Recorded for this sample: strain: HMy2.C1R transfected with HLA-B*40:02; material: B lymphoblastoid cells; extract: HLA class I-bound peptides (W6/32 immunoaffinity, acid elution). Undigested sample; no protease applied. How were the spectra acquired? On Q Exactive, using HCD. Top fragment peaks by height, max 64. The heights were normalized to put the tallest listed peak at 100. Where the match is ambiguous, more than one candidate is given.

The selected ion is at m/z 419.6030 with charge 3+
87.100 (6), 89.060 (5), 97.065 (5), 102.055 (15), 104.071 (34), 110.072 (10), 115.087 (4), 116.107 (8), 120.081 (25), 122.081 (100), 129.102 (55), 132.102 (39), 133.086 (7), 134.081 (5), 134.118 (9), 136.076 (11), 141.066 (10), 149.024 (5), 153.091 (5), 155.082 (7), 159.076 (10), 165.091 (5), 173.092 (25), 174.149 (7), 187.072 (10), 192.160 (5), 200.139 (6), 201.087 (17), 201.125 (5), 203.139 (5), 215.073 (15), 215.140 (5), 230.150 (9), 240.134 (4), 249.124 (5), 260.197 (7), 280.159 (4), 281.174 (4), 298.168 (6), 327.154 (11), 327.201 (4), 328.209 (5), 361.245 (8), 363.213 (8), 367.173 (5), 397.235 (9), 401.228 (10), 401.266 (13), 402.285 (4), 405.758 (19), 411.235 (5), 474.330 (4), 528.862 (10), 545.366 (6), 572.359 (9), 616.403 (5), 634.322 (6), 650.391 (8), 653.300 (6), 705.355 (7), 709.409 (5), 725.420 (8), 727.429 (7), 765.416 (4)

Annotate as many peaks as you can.
102.055 = immonium E | 132.102 = y1 | 173.092 = a2 | 201.087 = b2 | 260.197 = y2 | 361.245 = y3 | 474.330 = y4 | 528.862 = y10++ | 545.366 = y5 | 616.403 = y6

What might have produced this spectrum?
AEAKKLAAITKL [confident, 99%]

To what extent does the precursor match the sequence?
Referenced to the computed m/z of 419.6027, the error is +0.6 ppm.